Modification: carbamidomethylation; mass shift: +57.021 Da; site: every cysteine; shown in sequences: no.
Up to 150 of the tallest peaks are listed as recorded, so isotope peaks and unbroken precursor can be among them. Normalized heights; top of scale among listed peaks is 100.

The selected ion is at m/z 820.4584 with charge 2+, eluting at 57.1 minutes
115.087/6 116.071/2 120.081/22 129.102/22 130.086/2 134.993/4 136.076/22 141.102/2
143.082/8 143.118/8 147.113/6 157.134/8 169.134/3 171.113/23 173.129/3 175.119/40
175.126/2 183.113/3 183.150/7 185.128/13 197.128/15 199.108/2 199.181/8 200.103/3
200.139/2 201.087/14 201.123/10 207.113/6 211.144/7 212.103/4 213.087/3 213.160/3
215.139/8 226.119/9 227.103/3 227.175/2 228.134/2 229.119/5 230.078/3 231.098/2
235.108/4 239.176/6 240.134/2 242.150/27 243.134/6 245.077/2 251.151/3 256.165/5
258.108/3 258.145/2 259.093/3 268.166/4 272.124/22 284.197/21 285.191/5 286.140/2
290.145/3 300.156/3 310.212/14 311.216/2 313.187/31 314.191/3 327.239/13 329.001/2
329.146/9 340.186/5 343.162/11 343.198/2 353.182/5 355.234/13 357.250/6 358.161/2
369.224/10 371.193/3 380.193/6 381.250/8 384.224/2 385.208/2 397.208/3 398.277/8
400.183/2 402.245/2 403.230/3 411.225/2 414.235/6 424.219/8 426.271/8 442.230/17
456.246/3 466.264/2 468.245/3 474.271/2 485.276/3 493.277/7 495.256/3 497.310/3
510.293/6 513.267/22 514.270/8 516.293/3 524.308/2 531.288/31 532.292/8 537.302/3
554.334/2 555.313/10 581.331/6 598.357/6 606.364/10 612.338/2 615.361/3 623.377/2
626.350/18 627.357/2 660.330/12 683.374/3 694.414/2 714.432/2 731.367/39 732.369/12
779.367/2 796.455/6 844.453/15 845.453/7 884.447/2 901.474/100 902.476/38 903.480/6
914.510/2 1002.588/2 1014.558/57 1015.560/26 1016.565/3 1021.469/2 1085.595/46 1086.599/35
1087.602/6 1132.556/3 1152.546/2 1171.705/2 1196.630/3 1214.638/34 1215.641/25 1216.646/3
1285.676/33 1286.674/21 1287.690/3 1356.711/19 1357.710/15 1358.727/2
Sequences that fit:
* IGIAAQ[+0.9840]ALGIAEGALDR (99%)
Calculated monoisotopic mass: 1638.8941 Da
Precursor mass error: +5.0 ppm
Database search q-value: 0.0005
Measured neutral mass: 1638.902 Da
Identified fragments: int AA-CO (115.087); int AA (143.082); a2 (143.118); int IA-CO (157.134); b2 (171.113); y1 (175.119); int IA (185.128); int AQ[+0.9840] (201.087); int LD-CO (201.123); int LD (229.119); int GIA (242.150); int IAA (256.165); int AEG (258.108); int AAQ[+0.9840] (272.124); b3 (284.197); y2 (290.145); int ALD (300.156); int GIAA (313.187); int GIAA M+1 (314.191); a4 (327.239); int AEGA (329.146); int AAQ[+0.9840]A (343.162); b4 (355.234); int Q[+0.9840]ALG (371.193); int IAAQ[+0.9840] (385.208); a5 (398.277); y3 (403.230); b5 (426.271); y9-H2O++ (442.230); y4 (474.271); y5 (531.288); y5 M+1 (532.292); b6-H2O (537.302); b6 (555.313); a7 (598.357); b7 (626.350); b7 M+1 (627.357); y6 (660.330); y7 (731.367); y7 M+1 (732.369); b9 (796.455); y8 (844.453); y8 M+1 (845.453); y9-NH3 (884.447); y9 (901.474); y9 M+1 (902.476); y9 M+2 (903.480); y10 (1014.558); y10 M+1 (1015.560); y10 M+2 (1016.565); y11 (1085.595); y11 M+1 (1086.599); y11 M+2 (1087.602); y12-H2O (1196.630); y12 (1214.638); y12 M+1 (1215.641); y12 M+2 (1216.646); y13 (1285.676); y13 M+1 (1286.674); y14 (1356.711); y14 M+1 (1357.710)

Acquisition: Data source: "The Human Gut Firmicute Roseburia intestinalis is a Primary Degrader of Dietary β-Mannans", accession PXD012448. The origin of the sample is Roseburia intestinalis L1-82. Mid-exponential cultures; bead-beating lysis, TCA precipitation, SDS-PAGE cut into five slices, in-gel tryptic digestion, C18 ZipTip desalting; nanoLC-MS/MS on Q Exactive; MaxQuant label-free quantification. The sample: strain: L1-82; genome: PRJNA30005; medium: YCFA with 0.5% acetylated galactoglucomannan; time: mid-exponential phase. The proteins were cleaved with trypsin. The instrument in this experiment was Q Exactive; ions were fragmented by HCD.